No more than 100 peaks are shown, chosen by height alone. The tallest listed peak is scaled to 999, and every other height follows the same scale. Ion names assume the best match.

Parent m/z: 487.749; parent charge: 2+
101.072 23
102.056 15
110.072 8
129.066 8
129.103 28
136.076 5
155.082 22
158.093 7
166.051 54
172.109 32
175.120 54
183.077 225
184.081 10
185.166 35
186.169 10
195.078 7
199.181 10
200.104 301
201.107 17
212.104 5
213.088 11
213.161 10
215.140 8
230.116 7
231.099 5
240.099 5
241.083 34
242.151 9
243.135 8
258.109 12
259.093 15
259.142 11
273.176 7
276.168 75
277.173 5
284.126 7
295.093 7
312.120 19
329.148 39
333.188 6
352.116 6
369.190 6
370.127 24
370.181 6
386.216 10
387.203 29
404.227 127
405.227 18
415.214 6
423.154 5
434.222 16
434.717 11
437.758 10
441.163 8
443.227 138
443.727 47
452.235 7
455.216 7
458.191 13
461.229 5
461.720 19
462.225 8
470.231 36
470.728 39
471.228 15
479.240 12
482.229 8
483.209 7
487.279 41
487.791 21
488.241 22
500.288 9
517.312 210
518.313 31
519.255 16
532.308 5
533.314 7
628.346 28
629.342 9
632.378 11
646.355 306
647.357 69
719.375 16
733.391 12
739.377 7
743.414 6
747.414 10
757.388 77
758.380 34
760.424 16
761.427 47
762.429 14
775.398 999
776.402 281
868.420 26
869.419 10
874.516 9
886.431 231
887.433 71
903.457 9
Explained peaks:
775.398  y6+
646.355  y5+
200.104  b2+
776.402  y6+ isotope
886.431  y7-NH3+
183.077  b2-NH3+
517.312  y4+
443.227  y7-H2O++
404.227  y3+
757.388  y6-H2O+
276.168  y2+
887.433  y7-NH3+ isotope
647.357  y5+ isotope
175.120  y1+
443.727  y7-H2O++ isotope
329.148  b3+
241.083  internal EE-H2O
172.109  a2+
518.313  y4+ isotope
387.203  y3-NH3+
628.346  y5-H2O+
101.072  imm(Q)
312.120  b3-NH3+
405.227  y3+ isotope
201.107  b2+ isotope
102.056  imm(E)
259.093  internal EE
458.191  b4+
258.109  internal QE
479.240  precursor-NH3++
259.142  y2-NH3+
184.081  b2-NH3+ isotope
386.216  y3-H2O+
903.457  y7+
500.288  y4-NH3+
242.151  internal LQ
441.163  b4-NH3+
243.135  internal EL
215.140  internal EL-CO
230.116  internal QT
452.235  y7++
158.093  y1-NH3+
212.104  internal QT-H2O
240.099  internal QE-H2O
277.173  y2+ isotope
231.099  internal EE-CO
Assignment: AQEELQTR, probability 0.90
PTMs: none; Chemical formula: C39H67N13O16; Calculated monoisotopic mass: 973.4829 Da; Matched intensity: 82%; Protein match: Nucleoid-associated protein DEACI_0491 (DEACI_0491, A0A8S0XUY3); Observed mass: 973.483 Da; Order not fixed by the main ion series: none

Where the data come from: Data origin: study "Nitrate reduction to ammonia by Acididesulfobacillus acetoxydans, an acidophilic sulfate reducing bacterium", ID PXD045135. The sample comes from Acididesulfobacillus acetoxydans. Experimental condition: strain: DSM 29876; material: cells; medium: anoxic basal medium with glycerol and yeast extract; time: mid-exponential phase; treatment: nitrate as electron acceptor (20 mM nitrate). Protein cleavage by trypsin. The instrument in this experiment was Orbitrap Exploris 480; ions were fragmented by HCD.